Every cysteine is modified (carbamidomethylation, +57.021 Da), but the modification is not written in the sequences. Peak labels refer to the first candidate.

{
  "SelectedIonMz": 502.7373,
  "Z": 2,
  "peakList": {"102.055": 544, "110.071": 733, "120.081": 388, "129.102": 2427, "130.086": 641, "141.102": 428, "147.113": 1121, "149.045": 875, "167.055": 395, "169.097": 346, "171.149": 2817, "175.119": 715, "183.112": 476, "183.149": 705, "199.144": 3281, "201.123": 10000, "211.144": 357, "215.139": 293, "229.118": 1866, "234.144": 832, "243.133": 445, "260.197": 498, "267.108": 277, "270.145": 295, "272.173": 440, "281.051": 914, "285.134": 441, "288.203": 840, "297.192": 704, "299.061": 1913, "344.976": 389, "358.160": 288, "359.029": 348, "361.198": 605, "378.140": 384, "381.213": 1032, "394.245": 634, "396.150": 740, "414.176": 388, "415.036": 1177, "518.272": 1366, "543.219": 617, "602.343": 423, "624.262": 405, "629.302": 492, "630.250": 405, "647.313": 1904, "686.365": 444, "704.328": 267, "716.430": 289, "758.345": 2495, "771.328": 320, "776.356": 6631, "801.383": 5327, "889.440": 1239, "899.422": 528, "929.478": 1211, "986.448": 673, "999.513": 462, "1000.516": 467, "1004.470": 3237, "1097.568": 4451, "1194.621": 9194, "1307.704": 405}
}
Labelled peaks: y1 = 147.113; y2 = 234.144; y3 = 381.213; y4 = 518.272; y5 = 647.313; y6 = 776.356; y7 = 889.440; b2 = 229.118; b3 = 358.160; b5 = 624.262; b6 = 771.328; y1-H2O = 129.102; y1-NH3 = 130.086; y5-H2O = 629.302; y6-H2O = 758.345; a2 = 201.123; parent = 1004.470; internal EEH-H2O = 378.140; internal EEH = 396.150; internal EHF = 414.176; internal EEHF = 543.219; immonium E = 102.055; immonium H = 110.071; immonium F = 120.081
Shortlist:
1) DLEEHFSK - secure, 99%
Elemental formula: C44H65N11O16 | Explained intensity: 47% | Neutral mass: 1003.460 Da | Residues whose order the peaks leave open: none

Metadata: The specimen is from Nicotiana benthamiana. Experimental condition: material: leaf nuclear fractions and isolated Cajal bodies; extract: fluorescence-activated sorted nuclei and particles, crosslink reversed; method: label-free, Orbitrap Exploris 480, top20 HCD; pooled peak list. Digestion enzyme: trypsin. Processing: isotope clusters collapsed and converted to charge 1; other peaks left as measured.